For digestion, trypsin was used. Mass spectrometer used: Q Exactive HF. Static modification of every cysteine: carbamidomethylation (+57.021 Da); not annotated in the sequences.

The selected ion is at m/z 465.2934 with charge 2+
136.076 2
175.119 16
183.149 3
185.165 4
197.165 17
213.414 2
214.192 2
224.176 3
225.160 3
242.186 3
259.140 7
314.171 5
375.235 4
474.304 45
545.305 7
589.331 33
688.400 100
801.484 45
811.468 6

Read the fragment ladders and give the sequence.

The precursor's neutral mass is 928.572 Da, given m/z 465.2934 and charge 2+.

y series from the C-terminal end, starting value H2O + H+ (19.018):
y1 175.119: +156.101 = R
y3 375.235: +200.116 = perhaps L/I + S, or T + V (order unknown)
y4 474.304: +99.069 = V
y5 589.331: +115.027 = D
y6 688.400: +99.069 = V
y7 801.484: +113.084 = L/I
From the final y ion to the whole peptide (MH+): 128.10 = K

So far the sequence reads KLVDV[gap 200.116]R, with masses in place of the unread parts. L stands for leucine or isoleucine, which have the same mass.

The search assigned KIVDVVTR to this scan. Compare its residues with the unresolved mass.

VT weighs 200.116, for the gap of 200.116.
Whole peptide: calculated 928.571 Da, measured 928.572.

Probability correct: 99%
Peak identities: [(688.400, "y6"), (474.304, "y4"), (801.484, "y7"), (589.331, "y5"), (175.119, "y1"), (259.140, "y2-NH3"), (314.171, "internal VDV"), (375.235, "y3"), (224.176, "b2-H2O"), (225.160, "b2-NH3"), (242.186, "b2"), (214.192, "a2")]